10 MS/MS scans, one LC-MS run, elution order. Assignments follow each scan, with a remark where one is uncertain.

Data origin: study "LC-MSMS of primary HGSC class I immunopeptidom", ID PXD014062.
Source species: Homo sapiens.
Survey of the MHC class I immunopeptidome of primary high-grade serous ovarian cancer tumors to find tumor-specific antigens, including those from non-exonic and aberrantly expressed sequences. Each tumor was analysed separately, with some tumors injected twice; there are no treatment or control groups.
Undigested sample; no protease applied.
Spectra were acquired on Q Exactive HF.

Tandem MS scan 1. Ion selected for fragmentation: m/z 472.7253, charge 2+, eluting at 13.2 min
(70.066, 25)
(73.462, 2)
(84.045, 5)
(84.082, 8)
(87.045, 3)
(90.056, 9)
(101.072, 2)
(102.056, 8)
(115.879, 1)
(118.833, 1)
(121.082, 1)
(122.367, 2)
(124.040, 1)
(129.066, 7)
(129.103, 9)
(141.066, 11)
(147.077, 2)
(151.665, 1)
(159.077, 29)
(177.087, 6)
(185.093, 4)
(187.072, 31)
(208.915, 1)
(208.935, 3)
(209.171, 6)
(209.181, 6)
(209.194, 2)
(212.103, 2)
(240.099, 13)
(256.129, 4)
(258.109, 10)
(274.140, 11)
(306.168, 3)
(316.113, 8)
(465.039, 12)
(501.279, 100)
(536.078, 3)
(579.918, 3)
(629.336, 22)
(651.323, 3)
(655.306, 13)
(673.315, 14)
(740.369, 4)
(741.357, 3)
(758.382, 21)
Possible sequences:
  DAEQRPSAA (leaning, 80%)
Peak labels: 90.056 y1 +A; 501.279 y5; 629.336 y6 +Q; 758.382 y7 +E; 187.072 b2 +DA; 316.113 b3 +E; 306.168 y6-H2O++; 740.369 y7-H2O; 741.357 y7-NH3; 159.077 a2; 185.093 internal-PS; 240.099 internal-EQ-H2O; 256.129 internal-PSA; 258.109 internal-EQ; 70.066 immonium P; 84.045 immonium E-H2O; 101.072 immonium Q; 102.056 immonium E

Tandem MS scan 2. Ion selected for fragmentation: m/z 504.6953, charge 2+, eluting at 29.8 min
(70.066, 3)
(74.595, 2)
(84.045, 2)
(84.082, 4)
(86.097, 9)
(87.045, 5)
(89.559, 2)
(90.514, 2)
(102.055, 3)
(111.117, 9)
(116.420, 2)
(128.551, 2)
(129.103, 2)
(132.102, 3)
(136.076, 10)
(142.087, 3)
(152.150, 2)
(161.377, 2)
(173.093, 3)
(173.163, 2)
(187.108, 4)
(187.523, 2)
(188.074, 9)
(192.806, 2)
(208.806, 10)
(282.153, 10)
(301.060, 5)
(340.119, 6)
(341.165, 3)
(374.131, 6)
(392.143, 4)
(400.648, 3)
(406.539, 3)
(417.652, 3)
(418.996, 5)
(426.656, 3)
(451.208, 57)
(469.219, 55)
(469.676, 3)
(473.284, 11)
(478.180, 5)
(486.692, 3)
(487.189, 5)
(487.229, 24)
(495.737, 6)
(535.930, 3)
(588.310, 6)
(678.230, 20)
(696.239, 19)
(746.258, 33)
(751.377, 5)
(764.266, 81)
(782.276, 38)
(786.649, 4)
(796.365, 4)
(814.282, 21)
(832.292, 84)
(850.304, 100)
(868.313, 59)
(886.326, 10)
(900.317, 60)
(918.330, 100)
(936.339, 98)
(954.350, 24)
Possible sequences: no peptide assigned

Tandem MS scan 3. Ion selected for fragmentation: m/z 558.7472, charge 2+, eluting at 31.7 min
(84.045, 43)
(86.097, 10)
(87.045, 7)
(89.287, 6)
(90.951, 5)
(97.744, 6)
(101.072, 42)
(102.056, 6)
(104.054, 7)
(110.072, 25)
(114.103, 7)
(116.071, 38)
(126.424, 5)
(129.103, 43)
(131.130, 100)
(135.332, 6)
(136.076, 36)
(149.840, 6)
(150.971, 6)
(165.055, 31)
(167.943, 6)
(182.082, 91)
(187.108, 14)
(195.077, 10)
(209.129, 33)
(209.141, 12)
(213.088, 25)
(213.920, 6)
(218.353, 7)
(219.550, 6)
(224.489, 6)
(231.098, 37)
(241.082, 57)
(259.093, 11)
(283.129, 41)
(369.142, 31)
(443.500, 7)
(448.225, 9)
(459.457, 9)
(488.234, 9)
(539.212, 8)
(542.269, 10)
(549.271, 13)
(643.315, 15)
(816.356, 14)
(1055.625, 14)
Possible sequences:
  EEQSTKMTY (fairly confident, 95%)
Molecular formula: C46H73N11O19S
Peak labels: 182.082 y1 +Y; 283.129 y2 +T; 542.269 y4 +KM; 643.315 y5 +T; 259.093 b2 +EE; 241.082 b2-H2O; 369.142 b3-H2O; 816.356 b7-H2O; 102.056 a1; 231.098 a2; 448.225 internal-STKM; 84.045 immonium E-H2O; 101.072 immonium Q; 104.054 immonium M; 136.076 immonium Y

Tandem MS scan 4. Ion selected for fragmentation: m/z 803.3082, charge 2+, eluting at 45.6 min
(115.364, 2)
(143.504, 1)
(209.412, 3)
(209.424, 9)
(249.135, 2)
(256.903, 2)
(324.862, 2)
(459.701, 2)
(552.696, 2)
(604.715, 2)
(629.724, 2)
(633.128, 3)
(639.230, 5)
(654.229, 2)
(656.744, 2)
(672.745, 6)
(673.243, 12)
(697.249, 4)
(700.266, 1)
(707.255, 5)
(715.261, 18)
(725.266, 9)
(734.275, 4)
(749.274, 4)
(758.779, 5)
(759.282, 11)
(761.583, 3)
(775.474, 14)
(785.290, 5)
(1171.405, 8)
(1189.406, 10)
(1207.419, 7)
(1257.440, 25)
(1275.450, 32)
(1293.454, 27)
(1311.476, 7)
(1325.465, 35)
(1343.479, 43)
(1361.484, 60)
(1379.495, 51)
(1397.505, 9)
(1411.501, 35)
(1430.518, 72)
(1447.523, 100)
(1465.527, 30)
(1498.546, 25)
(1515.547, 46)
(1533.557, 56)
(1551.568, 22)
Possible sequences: unknown

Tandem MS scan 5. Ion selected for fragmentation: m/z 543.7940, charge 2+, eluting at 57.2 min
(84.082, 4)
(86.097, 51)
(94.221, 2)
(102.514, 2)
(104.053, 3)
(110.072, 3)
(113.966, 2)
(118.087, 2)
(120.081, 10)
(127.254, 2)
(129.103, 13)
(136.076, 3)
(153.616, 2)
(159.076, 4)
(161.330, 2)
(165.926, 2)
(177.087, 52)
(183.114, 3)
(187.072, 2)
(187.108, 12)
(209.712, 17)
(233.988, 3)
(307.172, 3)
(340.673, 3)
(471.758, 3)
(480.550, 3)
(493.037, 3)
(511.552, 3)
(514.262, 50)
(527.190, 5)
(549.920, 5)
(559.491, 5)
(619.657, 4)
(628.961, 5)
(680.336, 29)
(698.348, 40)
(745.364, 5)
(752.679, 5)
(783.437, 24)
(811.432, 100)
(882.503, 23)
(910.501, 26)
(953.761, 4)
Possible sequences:
  RELDPSLVSA (fairly confident, 85%)
Molecular formula: C46H79N13O17
Peak labels: 177.087 y2 +SA; 514.262 b4; 698.348 b6 +PS; 811.432 b7 +L; 910.501 b8 +V; 159.076 y2-H2O; 680.336 b6-H2O; 340.673 b6-H2O++; 783.437 a7; 882.503 a8; 187.108 internal-VS; 86.097 immonium L/I

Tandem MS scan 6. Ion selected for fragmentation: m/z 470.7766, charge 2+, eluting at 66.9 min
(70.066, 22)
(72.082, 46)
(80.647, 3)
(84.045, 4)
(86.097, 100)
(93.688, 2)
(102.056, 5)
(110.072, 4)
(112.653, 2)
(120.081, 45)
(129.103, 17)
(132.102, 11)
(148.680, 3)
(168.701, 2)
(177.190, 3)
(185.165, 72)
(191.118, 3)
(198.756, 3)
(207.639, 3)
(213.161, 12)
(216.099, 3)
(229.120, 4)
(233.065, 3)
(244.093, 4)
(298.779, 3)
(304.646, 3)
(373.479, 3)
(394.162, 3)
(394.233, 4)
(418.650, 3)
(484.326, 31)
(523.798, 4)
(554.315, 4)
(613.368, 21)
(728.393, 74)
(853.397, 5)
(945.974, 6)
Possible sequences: not identified

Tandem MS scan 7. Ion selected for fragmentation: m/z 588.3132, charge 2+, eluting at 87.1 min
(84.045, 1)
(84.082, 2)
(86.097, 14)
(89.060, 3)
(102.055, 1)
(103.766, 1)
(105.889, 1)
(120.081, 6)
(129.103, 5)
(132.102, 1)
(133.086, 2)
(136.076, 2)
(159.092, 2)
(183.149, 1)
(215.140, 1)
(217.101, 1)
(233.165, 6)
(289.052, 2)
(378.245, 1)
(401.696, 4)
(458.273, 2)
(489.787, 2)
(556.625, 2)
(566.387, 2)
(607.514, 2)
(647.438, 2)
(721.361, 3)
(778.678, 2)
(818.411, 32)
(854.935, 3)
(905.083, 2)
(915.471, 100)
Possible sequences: no reliable match

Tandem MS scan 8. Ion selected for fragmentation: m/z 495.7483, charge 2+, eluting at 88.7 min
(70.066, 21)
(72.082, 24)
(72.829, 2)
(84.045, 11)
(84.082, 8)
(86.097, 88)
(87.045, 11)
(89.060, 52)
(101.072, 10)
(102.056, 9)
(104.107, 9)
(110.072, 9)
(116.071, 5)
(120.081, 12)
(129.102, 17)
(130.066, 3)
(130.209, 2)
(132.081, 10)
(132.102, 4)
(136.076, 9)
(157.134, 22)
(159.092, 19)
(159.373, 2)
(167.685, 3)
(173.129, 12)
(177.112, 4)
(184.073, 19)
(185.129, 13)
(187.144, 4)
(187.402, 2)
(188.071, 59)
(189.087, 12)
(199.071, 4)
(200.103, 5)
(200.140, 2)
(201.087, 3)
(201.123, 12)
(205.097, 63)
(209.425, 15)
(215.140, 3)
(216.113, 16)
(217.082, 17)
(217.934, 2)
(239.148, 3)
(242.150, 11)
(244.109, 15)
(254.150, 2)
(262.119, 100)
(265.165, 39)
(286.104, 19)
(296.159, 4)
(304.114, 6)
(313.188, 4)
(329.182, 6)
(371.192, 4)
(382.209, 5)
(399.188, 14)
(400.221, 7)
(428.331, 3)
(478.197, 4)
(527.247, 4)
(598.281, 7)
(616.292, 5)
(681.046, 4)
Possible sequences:
  SESIQALGW (fairly confident, 90%)
Molecular formula: C44H67N11O15
Peak labels: 205.097 y1 +W; 262.119 y2 +G; 217.082 b2 +SE; 304.114 b3 +S; 616.292 b6 +IQA; 244.109 y2-H2O; 199.071 b2-H2O; 286.104 b3-H2O; 399.188 b4-H2O; 527.247 b5-H2O; 598.281 b6-H2O; 189.087 a2; 242.150 internal-ALG; 313.188 internal-IQA; 329.182 internal-SIQ; 400.221 internal-SIQA; 84.045 immonium E-H2O; 86.097 immonium L/I; 101.072 immonium Q; 102.056 immonium E; 159.092 immonium W

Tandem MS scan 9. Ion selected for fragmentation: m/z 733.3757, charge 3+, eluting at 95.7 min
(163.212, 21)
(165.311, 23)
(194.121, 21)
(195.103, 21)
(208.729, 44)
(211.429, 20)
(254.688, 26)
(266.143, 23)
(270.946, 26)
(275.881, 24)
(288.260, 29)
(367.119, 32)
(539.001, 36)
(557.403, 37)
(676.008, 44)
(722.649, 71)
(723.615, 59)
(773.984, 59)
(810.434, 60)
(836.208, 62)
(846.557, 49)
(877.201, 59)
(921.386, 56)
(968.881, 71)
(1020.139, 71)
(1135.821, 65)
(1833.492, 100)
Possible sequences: no peptide assigned

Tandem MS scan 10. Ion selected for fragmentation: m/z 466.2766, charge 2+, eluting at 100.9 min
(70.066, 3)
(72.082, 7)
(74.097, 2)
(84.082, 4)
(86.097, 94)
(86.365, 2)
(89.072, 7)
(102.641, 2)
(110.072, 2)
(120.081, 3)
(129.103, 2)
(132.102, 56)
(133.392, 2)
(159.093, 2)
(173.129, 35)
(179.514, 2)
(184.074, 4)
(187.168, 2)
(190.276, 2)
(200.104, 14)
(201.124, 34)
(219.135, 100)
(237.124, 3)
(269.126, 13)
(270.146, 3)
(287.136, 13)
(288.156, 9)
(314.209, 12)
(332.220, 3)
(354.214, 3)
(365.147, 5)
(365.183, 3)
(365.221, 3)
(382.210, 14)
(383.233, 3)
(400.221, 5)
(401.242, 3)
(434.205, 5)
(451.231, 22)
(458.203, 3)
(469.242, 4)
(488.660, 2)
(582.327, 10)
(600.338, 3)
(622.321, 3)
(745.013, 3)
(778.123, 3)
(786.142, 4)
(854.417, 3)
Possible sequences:
  AQSLISISL (fairly confident, 95%)
Molecular formula: C41H74N10O14
Peak labels: 132.102 y1 +L; 219.135 y2 +S; 332.220 y3 +I; 200.104 b2 +AQ; 287.136 b3 +S; 400.221 b4 +L; 600.338 b6 +IS; 201.124 y2-H2O; 314.209 y3-H2O; 401.242 y4-H2O; 269.126 b3-H2O; 382.210 b4-H2O; 582.327 b6-H2O; 270.146 internal-SIS-H2O; 288.156 internal-SIS; 86.097 immonium L/I